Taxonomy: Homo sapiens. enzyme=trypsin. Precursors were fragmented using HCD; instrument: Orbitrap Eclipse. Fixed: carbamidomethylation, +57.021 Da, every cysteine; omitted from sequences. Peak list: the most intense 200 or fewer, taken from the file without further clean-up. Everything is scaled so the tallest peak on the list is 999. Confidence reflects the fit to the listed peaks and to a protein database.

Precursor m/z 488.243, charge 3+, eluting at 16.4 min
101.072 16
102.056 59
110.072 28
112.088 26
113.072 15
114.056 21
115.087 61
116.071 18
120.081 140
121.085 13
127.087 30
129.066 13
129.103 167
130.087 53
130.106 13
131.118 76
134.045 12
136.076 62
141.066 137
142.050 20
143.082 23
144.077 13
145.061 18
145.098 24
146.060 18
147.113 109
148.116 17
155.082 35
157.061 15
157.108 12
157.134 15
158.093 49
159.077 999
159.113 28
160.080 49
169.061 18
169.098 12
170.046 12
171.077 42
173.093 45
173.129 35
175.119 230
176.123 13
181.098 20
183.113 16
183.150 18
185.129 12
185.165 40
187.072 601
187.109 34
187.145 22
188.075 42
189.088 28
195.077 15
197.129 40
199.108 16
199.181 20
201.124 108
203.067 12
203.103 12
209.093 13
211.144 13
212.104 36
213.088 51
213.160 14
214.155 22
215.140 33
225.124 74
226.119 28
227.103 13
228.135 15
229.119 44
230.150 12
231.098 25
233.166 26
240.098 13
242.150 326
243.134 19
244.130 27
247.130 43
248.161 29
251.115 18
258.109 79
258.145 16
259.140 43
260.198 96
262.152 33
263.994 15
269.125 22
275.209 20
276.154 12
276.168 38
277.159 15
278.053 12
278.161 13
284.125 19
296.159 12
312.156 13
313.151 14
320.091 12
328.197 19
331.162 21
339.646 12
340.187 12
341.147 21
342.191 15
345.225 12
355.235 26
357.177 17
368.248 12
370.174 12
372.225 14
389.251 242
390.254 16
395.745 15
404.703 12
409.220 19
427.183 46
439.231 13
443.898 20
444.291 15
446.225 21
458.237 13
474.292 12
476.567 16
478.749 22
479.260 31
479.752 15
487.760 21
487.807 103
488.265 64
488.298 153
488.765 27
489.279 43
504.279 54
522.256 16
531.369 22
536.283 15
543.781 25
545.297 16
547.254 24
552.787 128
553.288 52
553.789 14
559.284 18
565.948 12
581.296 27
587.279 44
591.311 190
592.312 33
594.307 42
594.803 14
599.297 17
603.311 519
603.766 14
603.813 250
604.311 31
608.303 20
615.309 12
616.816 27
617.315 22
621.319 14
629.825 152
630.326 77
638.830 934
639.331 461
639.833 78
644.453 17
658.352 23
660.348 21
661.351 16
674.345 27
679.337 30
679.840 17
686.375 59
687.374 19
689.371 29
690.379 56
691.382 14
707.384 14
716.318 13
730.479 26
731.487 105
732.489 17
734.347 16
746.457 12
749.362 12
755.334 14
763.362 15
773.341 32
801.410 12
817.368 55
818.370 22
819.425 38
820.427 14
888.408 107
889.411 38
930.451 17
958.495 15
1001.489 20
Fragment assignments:
* 102.056 = immonium E
* 112.088 = immonium R-NH3
* 115.087 = internal AA-CO
* 143.082 = internal AA
* 145.098 = internal AT-CO
* 155.082 = internal AT-H2O
* 157.108 = y(1)-H2O
* 158.093 = y(1)-NH3
* 159.077 = a(2)
* 159.113 = internal VS-CO
* 160.080 = a(2) iso1
* 169.061 = b(2)-H2O
* 169.098 = internal VS-H2O
* 173.093 = internal AT
* 175.119 = y(1)
* 176.123 = y(1) iso1
* 187.072 = b(2)
* 187.109 = internal VS
* 187.145 = internal LT-CO
* 188.075 = b(2) iso1
* 197.129 = internal LT-H2O
* 201.124 = internal EV-CO
* 203.067 = internal SD
* 203.103 = internal TE-CO
* 213.088 = internal TE-H2O
* 215.140 = internal LT
* 229.119 = internal EV
* 231.098 = internal TE
* 240.098 = b(3)-H2O
* 244.130 = y(4)-NH3^2
* 258.109 = b(3)
* 259.140 = y(2)-NH3
* 276.168 = y(2)
* 296.159 = y(5)^2
* 341.147 = b(4)-H2O
* 372.225 = y(3)-NH3
* 389.251 = y(3)
* 390.254 = y(3) iso1
* 458.237 = internal ATER
* 479.260 = y(8)-H2O^2
* 504.279 = y(4)
* 543.781 = y(9)-H2O^2
* 552.787 = y(9)^2
* 553.288 = y(9)^2 iso1
* 553.789 = y(9)^2 iso2
* 591.311 = y(5)
* 592.312 = y(5) iso1
* 594.307 = y(10)-H2O^2
* 603.311 = y(10)^2
* 603.813 = y(10)^2 iso1
* 604.311 = y(10)^2 iso2
* 629.825 = y(11)-H2O^2
* 630.326 = y(11)-H2O^2 iso1
* 638.830 = y(11)^2
* 639.331 = y(11)^2 iso1
* 639.833 = y(11)^2 iso2
* 674.345 = y(12)^2
* 690.379 = y(6)
* 691.382 = y(6) iso1
* 755.334 = b(7)-H2O
* 773.341 = b(7)
* 801.410 = y(7)-H2O
* 819.425 = y(7)
* 820.427 = y(7) iso1
* 958.495 = y(8)-NH3
Call: DAATEREVSDLTR
ID confidence: 0.99
Modified residues: none | Chemical formula: C58H99N19O25 | Theoretical neutral mass: 1461.7059 Da | Matched intensity: 61% | Species: Homo sapiens | Observed mass: 1461.707 Da